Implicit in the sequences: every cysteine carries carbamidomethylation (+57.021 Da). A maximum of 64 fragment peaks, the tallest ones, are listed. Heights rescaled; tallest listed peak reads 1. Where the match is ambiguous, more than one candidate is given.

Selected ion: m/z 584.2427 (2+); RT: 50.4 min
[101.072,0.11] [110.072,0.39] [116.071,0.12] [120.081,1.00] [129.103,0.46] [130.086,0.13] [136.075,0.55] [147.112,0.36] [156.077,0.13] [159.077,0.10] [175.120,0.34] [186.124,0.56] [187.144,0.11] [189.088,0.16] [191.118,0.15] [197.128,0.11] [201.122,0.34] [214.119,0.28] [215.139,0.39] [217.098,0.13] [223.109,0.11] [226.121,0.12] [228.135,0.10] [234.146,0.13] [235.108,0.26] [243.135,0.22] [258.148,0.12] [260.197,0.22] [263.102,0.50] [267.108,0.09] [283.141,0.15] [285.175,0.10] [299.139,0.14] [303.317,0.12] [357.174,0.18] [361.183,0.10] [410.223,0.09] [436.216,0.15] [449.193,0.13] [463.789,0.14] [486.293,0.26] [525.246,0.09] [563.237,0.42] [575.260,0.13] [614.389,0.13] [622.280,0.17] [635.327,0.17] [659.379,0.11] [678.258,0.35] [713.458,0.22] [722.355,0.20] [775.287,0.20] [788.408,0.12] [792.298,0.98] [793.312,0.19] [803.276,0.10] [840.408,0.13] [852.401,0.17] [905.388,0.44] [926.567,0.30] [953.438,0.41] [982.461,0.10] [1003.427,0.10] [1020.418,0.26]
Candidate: FDINDNCNR - very strong
Elemental formula: C46H70N16O18S
Theoretical neutral mass: 1166.4775 Da
Precursor mass error: -5.7 ppm
Share of listed intensity explained: 33%
Bonds covered: 7 of 8
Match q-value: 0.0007
Residues whose order the peaks leave open: C7-N8
Interpreted peaks:
- 120.081: immonium F
- 175.120: y1
- 235.108: a2
- 263.102: b2
- 449.193: y3
- 563.237: y4
- 678.258: y5
- 775.287: y6-NH3
- 792.298: y6
- 905.388: y7
- 1020.418: y8
Likely interfering peptide: LENVVKPEIK, charge 2, m/z 584.85; its peaks: y1 147.112, b2 243.135, y2 260.197, b3 357.174, y4 486.293, y5 614.389, y6 713.458, y8 926.567

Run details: Cleaved with trypsin. The fragmentation method was HCD.